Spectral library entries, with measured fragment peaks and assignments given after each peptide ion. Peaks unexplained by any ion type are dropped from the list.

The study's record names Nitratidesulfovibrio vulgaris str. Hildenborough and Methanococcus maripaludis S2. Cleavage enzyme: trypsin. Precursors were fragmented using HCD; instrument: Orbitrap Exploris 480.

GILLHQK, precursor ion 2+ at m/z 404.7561
```
1) (638.399,689) = y5
2) (525.315,349) = y4
3) (508.290,30) = y4-NH3
4) (492.294,93) = int(LLHQ)
5) (412.231,396) = y3
6) (394.219,27) = y3-H2O
7) (379.209,59) = int(LHQ)
8) (376.247,26) = y6^2
9) (364.235,176) = int(LLH)
10) (319.703,157) = y5^2
11) (284.197,76) = b3
12) (275.172,134) = y2
13) (266.125,111) = int(HQ)
14) (258.145,107) = y2-NH3
15) (257.161,79) = y2-H2O
16) (251.151,70) = int(LH)
17) (227.176,23) = int(IL)
18) (199.181,63) = int(IL-CO)
19) (171.113,217) = b2
20) (147.113,62) = y1
21) (143.118,1000) = a2
22) (130.086,38) = y1-NH3
23) (129.102,78) = y1-H2O
24) (110.071,94) = imm(H)
```
Match confidence: 99%

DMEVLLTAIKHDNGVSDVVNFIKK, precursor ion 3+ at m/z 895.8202
```
1) (1571.818,98) = y14
2) (1434.761,76) = y13
3) (1319.736,71) = y12
4) (1220.194,122) = y22^2
5) (1156.167,279) = y21^2 M+1
6) (1155.674,177) = y21^2
7) (1106.138,593) = y20^2
8) (1097.633,116) = y20-NH3^2
9) (1049.599,784) = y9
10) (1041.086,100) = y19-NH3^2
11) (993.049,509) = y18^2
12) (984.541,86) = y18-NH3^2
13) (962.567,71) = y8
14) (942.525,185) = y17^2
15) (907.007,113) = y16^2
16) (850.462,119) = y15^2
17) (802.396,82) = b7
18) (786.414,146) = y14^2
19) (748.477,71) = y6
20) (701.355,74) = b6
21) (588.271,275) = b5
22) (475.187,531) = b4
23) (447.190,74) = a4
24) (376.118,1000) = b3
25) (275.208,126) = y2
26) (247.075,372) = b2
27) (219.080,419) = a2
28) (147.113,80) = y1
29) (129.103,305) = y1-H2O
30) (120.081,114) = imm(F)
31) (110.071,187) = imm(H)
```
Match confidence: 99%